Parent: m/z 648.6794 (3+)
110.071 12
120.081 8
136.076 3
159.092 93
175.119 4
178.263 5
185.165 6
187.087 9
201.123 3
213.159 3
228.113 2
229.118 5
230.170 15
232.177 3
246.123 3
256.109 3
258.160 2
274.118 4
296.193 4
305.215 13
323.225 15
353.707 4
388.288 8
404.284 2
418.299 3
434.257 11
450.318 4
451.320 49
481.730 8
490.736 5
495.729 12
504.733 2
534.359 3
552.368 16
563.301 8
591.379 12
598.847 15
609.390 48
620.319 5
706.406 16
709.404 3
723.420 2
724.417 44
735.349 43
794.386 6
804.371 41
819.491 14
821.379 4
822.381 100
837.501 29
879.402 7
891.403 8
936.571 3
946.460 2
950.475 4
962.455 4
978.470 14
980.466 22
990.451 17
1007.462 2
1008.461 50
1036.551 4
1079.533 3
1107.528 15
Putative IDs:
1. [TMTpro]-EEGDSWVLN[Deamidated]GTK[TMTpro]: 99%
Elemental formula: C73[13C]14H136N16[15N]4O29 | Precursor mass error: +1.6 ppm | Bonds covered: 11 of 11 | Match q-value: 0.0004 | Source protein: Short-chain specific acyl-CoA dehydrogenase, mitochondrial (Acads, Q07417) | Species: Mus musculus | Precursor neutral mass: 1943.016 Da
Fragment ions: 159.092: imm. W, 185.165: internal-VL-28, 201.123: internal-LN[Deamidated]-28, 213.159: internal-VL, 229.118: internal-LN[Deamidated], 246.123: internal-SW-28, 256.109: internal-SW-18, 274.118: internal-SW, 296.193: y3-18^2, 305.215: whole tag, 353.707: y4-18^2, 434.257: b1, 451.320: y1, 534.359: y2-18, 552.368: y2, 563.301: b2, 591.379: y3-18, 609.390: y3, 620.319: b3, 706.406: y4-18, 724.417: y4, 735.349: b4, 794.386: a5, 804.371: b5-18, 819.491: y5-18, 822.381: b5, 837.501: y5, 936.571: y6, 980.466: a6, 990.451: b6-18, 1008.461: b6, 1079.533: a7, 1107.528: b7

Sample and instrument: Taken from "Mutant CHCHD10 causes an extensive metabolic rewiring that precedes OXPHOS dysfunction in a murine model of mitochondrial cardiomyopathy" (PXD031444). Organism: Mus musculus. Conditions of this sample: material: heart. The enzyme used for digestion was trypsin. Run on Orbitrap Fusion Lumos, fragmented with HCD.